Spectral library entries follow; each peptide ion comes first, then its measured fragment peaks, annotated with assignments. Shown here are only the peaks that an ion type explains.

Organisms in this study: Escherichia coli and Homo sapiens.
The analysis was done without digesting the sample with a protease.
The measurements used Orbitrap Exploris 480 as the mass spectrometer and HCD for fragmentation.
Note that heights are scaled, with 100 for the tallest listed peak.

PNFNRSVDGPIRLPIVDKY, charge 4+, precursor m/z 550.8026
> 120.08 (69) <Imm-F>
> 136.08 (100) <Imm-Y>
> 182.08 (41) <y1>
> 184.11 (14) <a2>
> 212.10 (30) <b2>
> 310.18 (20) <y2>
> 425.20 (11) <y3>
> 627.37 (11) <y11-NH3²⁺>
> 635.88 (17) <y11²⁺>
> 663.70 (19) <y17³⁺>
> 693.40 (14) <y12²⁺>
> 701.72 (31) <y18³⁺>
> 733.91 (25) <b13²⁺>
> 734.40 (21) <y6>
> 838.96 (34) <b15²⁺>
> 888.50 (16) <b16²⁺>
> 930.43 (20) <b8>
> 946.01 (24) <b17²⁺>
Certainty: near certain

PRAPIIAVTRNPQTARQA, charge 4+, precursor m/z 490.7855
> 143.12 (5) <internal AV-CO>
> 157.13 (2) <internal IA-CO>
> 171.11 (2) <internal AV>
> 185.13 (3) <internal IA>
> 201.09 (2) <y2-NH3>
> 211.63 (6) <b4²⁺>
> 268.17 (3) <b5²⁺>
> 297.20 (1) <a3>
> 324.71 (3) <b6²⁺>
> 325.20 (8) <b3>
> 360.23 (2) <b7²⁺>
> 377.70 (2) <y7-NH3²⁺>
> 386.21 (4) <y7²⁺>
> 422.25 (3) <b4>
> 445.25 (4) <y4>
> 486.28 (2) <prec-H2O⁴⁺>
> 507.34 (22) <a5>
> 521.28 (5) <y9²⁺>
> 535.34 (79) <b5>
> 546.30 (13) <y5>
> 562.80 (2) <y10-H2O²⁺>
> 563.29 (5) <y10-NH3²⁺>
> 571.80 (46) <y10²⁺>
> 595.36 (6) <b11²⁺>
> 612.34 (5) <y11-H2O²⁺>
> 621.34 (56) <y11²⁺>
> 647.85 (5) <y12-H2O²⁺>
> 656.86 (100) <y12²⁺>
> 674.36 (2) <y6>
> 704.39 (1) <y13-H2O²⁺>
> 704.89 (2) <y13-NH3²⁺>
> 713.40 (22) <y13²⁺>
> 719.46 (14) <b7>
> 771.41 (7) <y7>
> 868.44 (2) <y8-NH3>
> 885.46 (4) <y8>
Certainty: near certain

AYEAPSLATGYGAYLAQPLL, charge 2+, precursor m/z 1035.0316
> 136.08 (36) <Imm-Y>
> 207.11 (16) <a2>
> 235.11 (18) <b2>
> 245.19 (25) <y2>
> 298.18 (8) <internal PSL>
> 342.24 (100) <y3>
> 364.15 (18) <b3>
> 435.19 (9) <b4>
> 732.36 (10) <b7>
> 803.39 (7) <b8>
> 904.44 (8) <b9>
> 961.47 (8) <b10>
> 1124.53 (6) <b11>
> 1252.60 (15) <b13>
> 1415.65 (11) <b14>
Certainty: near certain

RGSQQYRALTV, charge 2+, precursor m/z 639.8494
> 219.13 (13) <y2>
> 430.21 (7) <b7-NH3²⁺>
> 438.72 (13) <b7²⁺>
> 465.73 (10) <b8-NH3²⁺>
> 530.79 (4) <b9²⁺>
> 557.28 (9) <b5>
> 572.80 (9) <b10-NH3²⁺>
> 581.31 (10) <b10²⁺>
> 630.85 (10) <prec-H2O²⁺>
> 631.34 (100) <prec-NH3²⁺>
> 720.35 (5) <b6>
> 859.41 (6) <b7-NH3>
> 930.45 (17) <b8-NH3>
> 1043.54 (17) <b9-NH3>
> 1122.60 (13) <y10>
Certainty: near certain

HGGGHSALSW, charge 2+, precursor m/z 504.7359
> 110.07 (70) <Imm-H>
> 159.09 (27) <Imm-W>
> 167.09 (7) <a2>
> 173.13 (13) <internal LS-CO>
> 195.09 (10) <b2>
> 201.12 (35) <internal LS>
> 205.10 (42) <y1>
> 223.60 (14) <b5²⁺>
> 225.10 (19) <internal HS>
> 258.11 (25) <b6-H2O²⁺>
> 267.11 (56) <b6²⁺>
> 292.13 (51) <y2>
> 293.63 (61) <b7-H2O²⁺>
> 302.63 (100) <b7²⁺>
> 359.18 (26) <b8²⁺>
> 393.69 (22) <b9-H2O²⁺>
> 402.69 (19) <b9²⁺>
> 446.19 (14) <b5>
> 576.26 (11) <a7>
> 586.24 (14) <b7-H2O>
> 604.26 (41) <b7>
> 689.35 (17) <a8>
> 699.34 (6) <b8-H2O>
> 717.34 (24) <b8>
> 786.36 (15) <b9-H2O>
> 804.38 (11) <b9>
Certainty: near certain